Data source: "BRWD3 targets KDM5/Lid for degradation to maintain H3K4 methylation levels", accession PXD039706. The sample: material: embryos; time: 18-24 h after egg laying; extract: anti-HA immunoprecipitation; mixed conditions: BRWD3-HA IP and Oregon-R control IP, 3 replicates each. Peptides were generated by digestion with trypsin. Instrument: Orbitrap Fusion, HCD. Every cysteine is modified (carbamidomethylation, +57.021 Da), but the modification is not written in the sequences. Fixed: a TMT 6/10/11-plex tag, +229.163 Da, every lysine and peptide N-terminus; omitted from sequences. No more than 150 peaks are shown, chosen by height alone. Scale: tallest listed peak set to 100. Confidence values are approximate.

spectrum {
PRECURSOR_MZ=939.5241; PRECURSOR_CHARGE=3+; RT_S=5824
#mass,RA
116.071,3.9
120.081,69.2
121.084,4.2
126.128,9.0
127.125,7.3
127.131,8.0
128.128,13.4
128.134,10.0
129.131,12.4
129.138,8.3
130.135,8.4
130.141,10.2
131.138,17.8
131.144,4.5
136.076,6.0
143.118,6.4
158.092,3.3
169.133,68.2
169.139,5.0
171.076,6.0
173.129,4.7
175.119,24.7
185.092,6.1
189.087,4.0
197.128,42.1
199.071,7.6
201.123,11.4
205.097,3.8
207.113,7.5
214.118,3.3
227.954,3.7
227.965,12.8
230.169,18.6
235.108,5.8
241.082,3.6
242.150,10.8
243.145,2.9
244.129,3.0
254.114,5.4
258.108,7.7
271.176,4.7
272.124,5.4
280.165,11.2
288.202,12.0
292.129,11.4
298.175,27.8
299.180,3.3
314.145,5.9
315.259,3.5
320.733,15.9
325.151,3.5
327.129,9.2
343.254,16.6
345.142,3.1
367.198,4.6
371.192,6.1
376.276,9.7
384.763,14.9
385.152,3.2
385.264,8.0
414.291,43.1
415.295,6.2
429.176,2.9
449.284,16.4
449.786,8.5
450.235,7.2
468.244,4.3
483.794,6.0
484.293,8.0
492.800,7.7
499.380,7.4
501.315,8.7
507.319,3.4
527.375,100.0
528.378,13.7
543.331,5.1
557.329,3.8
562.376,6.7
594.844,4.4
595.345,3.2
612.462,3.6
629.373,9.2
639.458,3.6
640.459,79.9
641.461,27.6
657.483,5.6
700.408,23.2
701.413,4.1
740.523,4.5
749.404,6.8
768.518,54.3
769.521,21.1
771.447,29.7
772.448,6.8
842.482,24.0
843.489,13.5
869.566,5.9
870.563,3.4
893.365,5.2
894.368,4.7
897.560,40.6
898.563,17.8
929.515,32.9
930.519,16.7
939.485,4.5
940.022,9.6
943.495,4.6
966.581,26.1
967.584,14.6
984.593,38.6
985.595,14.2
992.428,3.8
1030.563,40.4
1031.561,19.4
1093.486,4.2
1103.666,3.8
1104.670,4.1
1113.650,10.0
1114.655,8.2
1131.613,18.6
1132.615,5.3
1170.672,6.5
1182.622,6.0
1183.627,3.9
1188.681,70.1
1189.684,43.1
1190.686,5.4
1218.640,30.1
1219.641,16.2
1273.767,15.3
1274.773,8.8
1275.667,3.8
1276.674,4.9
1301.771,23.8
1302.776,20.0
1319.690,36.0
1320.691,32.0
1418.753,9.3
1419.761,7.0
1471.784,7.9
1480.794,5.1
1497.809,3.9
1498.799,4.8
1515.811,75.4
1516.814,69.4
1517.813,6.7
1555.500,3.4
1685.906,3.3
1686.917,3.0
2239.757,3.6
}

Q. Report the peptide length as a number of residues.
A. Number of residues: 25.

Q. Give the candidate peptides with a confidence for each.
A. LAILQESFGLPVTSTTSAAAQNVLR (probable)

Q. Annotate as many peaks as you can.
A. b3 527.38, b4 640.46, y15 1515.81, b9 1188.68, y15 M+1 1516.81, imm F 120.08, internal PV-CO 169.13, b5 768.52, b2 414.29, b9 M+1 1189.68, internal PV 197.13, b6 897.56, y10 1030.56, b7 984.59, y13 1319.69, y9 929.52, y13 M+1 1320.69, y12 1218.64, y7 771.45, internal PVT 298.18, b4 M+1 641.46, b7-H2O 966.58, y1 175.12, y8 842.48, b10 1301.77, y6 700.41, b5 M+1 769.52, b10 M+1 1302.78, y10 M+1 1031.56, y11 1131.61, tag ion 230.17, reporter 131.14, b6 M+1 898.56, y9 M+1 930.52, b1 343.25, y12 M+1 1219.64, a10 1273.77, b7-H2O M+1 967.58, b7 M+1 985.60, b3 M+1 528.38, y8 M+1 843.49, reporter 128.13, reporter 129.13, y2 288.20, internal VT 201.12, internal SFG 292.13, internal PVT-H2O 280.17, internal LQ 242.15, reporter 130.14, b8-H2O 1113.65, reporter 128.13, y14 1418.75, y5 629.37, internal QES-H2O 327.13, reporter 126.13, a10 M+1 1274.77, y4 501.32, reporter 130.14, reporter 129.14, b8-H2O M+1 1114.66, reporter 127.13, internal QE 258.11, internal SF-CO 207.11, a3 499.38, reporter 127.13, y14 M+1 1419.76, y15-H2O²⁺ 749.40, y7 M+1 772.45, y15 M+2 1517.81, b9-H2O 1170.67, b2 M+1 415.30, internal LQE 371.19, internal TS-H2O 171.08, internal AQN 314.15, a6 869.57, internal SF 235.11, b9 M+2 1190.69, y11 M+1 1132.62, y15-H2O M+1 1498.80, y2-NH3 271.18, internal VT-CO 173.13, a5 740.52, reporter 131.14, imm F M+1 121.08, y6 M+1 701.41, internal TS 189.09, y15-H2O 1497.81, internal FG 205.10, a4 612.46, a1 315.26, a6 M+1 870.56, internal PVT M+1 299.18, y17 1685.91, y1-NH3 158.09, internal NV 214.12, internal QES 345.14, y17 M+1 1686.92